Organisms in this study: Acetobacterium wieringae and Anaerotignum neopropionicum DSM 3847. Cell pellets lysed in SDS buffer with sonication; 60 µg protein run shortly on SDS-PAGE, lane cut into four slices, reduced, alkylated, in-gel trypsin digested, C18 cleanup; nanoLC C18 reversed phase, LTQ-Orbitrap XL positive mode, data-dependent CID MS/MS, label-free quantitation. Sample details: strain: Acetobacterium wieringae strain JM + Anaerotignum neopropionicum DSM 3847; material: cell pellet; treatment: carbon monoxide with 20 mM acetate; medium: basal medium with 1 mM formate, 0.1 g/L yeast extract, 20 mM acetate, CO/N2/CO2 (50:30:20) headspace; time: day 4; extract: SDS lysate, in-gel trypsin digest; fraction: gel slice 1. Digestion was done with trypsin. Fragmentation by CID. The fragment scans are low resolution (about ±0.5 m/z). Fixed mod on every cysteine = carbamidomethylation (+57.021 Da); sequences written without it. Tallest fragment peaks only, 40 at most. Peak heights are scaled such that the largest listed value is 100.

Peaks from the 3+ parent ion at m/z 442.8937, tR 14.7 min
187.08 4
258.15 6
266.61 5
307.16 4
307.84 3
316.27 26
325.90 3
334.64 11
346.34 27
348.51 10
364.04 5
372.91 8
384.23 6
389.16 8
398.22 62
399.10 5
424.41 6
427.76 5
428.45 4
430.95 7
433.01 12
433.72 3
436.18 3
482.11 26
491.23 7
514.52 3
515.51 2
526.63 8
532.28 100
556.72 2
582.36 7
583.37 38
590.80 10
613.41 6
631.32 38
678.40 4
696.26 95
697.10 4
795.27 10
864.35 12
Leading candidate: NHDSEIVSVAQK
Reliability: 99%
Backbone bonds with an ion: 6 of 11 | Peptide ends: one end was not made by the enzyme | Order taken from the database: N1-E5, S8-V9
What each peak is:
187.08 4 n/a
258.15 6 y2-NH3
266.61 5 y5^2
307.16 4 n/a
307.84 3 n/a
316.27 26 y6^2
325.90 3 n/a
334.64 11 n/a
346.34 27 y3
348.51 10 b6^2
364.04 5 n/a
372.91 8 y7^2
384.23 6 n/a
389.16 8 b7-H2O^2
398.22 62 b7^2
399.10 5 n/a
424.41 6 n/a
427.76 5 n/a
428.45 4 n/a
430.95 7 n/a
433.01 12 n/a
433.72 3 n/a
436.18 3 b4-H2O
482.11 26 b9-H2O^2
491.23 7 b9^2
514.52 3 n/a
515.51 2 n/a
526.63 8 b10^2
532.28 100 y5
556.72 2 n/a
582.36 7 n/a
583.37 38 b5
590.80 10 b11^2
613.41 6 n/a
631.32 38 y6
678.40 4 n/a
696.26 95 b6
697.10 4 b6+i
795.27 10 b7
864.35 12 b8-H2O